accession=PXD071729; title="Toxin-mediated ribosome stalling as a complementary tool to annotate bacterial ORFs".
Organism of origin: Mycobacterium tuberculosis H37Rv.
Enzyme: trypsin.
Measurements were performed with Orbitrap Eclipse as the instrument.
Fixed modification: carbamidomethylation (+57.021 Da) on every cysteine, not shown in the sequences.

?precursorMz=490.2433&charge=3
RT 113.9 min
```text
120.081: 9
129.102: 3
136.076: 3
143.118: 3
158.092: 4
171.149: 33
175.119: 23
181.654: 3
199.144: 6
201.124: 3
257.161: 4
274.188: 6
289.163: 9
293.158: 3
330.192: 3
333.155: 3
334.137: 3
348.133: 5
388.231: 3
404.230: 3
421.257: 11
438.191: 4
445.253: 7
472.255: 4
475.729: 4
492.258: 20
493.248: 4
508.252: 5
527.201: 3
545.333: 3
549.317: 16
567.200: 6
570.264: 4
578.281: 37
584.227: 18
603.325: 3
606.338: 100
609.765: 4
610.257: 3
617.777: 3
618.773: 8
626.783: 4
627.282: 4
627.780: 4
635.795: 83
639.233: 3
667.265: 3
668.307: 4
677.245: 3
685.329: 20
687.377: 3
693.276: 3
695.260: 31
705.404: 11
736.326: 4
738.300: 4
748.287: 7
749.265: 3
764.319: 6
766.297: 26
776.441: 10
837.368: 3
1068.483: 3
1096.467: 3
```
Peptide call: VVDGDGQAVGGAFVR with a sodium ion in place of a proton (+21.982 Da); the site is not settled - fairly high
Protein match: Uncharacterized protein Rv0814c (sseC2, P0CG95)
Protein positions: 27-41
Organism: Mycobacterium tuberculosis
Precursor neutral mass: 1467.708 Da
Peak annotations: 120.081 [imm(F)]; 158.092 [y1-NH3]; 171.149 [a2]; 175.119 [y1]; 199.144 [b2]; 257.161 [y2-NH3]; 274.188 [y2]; 333.155 [int(GGAF)]; 404.230 [y3-NH3]; 421.257 [y3]; 549.317 [y5]; 578.281 [y12++]; 606.338 [y6]; 626.783 [y13-H2O++]; 627.282 [y13-NH3++]; 627.780 [y13-NH3++ M+1]; 635.795 [y13++]; 685.329 [y14++]; 693.276 [b7]; 705.404 [y7]; 736.326 [a8]; 764.319 [b8]; 776.441 [y8]